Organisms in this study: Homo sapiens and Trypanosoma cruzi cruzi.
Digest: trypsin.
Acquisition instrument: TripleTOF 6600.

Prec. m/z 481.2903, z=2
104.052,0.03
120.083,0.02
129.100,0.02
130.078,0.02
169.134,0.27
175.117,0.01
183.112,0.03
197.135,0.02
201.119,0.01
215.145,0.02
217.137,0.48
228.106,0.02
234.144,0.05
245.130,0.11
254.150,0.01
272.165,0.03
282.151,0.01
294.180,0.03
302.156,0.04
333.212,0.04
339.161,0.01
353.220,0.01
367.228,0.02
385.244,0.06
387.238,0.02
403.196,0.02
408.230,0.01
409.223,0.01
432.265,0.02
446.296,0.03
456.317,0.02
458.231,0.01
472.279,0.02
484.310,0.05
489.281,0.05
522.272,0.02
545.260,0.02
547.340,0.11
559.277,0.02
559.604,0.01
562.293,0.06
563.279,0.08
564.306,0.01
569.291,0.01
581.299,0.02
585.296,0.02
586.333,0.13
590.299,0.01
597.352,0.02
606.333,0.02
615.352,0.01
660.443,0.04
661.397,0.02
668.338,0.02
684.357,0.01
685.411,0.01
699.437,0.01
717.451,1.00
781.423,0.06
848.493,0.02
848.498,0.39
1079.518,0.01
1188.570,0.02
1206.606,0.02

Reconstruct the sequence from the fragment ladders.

The precursor, m/z 481.2903 with charge state 2+, has neutral mass 960.566 Da.

y ions in order from the C-terminus, measured from water plus a proton (19.018):
y2 234.144: +215.126 = possibly K + S (order not shown)
y3 333.212: +99.068 = V
y4 446.296: +113.084 = L/I
y5 547.340: +101.044 = T
y7 717.451: +170.111 = possibly A + V, or G + L/I (order not shown)
y8 848.493: +131.042 = M
Subtracting the last y ion from MH+: 113.08 = L/I

b ions in order from the N-terminus, measured from a proton (1.007):
b2 245.130: +244.123 = possibly F + P, or L/I + M (order not shown)
b3 302.156: +57.026 = G

Joining the ladders at b 302.156 and y 547.340: 113.08 = L/I

From these steps alone: LMGLTLV[215.126 Da]. Mass does not tell L from I, so L stands for either.

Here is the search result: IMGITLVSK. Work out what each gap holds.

215.126: SK, 215.127 by calculation
Total: 960.568 Da calculated, 960.566 Da from the precursor.

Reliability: high
Identified fragments: 234.144 [y2], 333.212 [y3], 446.296 [y4], 547.340 [y5], 717.451 [y7], 848.493 [y8], 245.130 [b2], 302.156 [b3], 129.100 [y1-H2O], 699.437 [y7-H2O], 217.137 [a2], 472.279 [p-H2O 2+], 385.244 [internal GITL], 104.052 [imm(M)]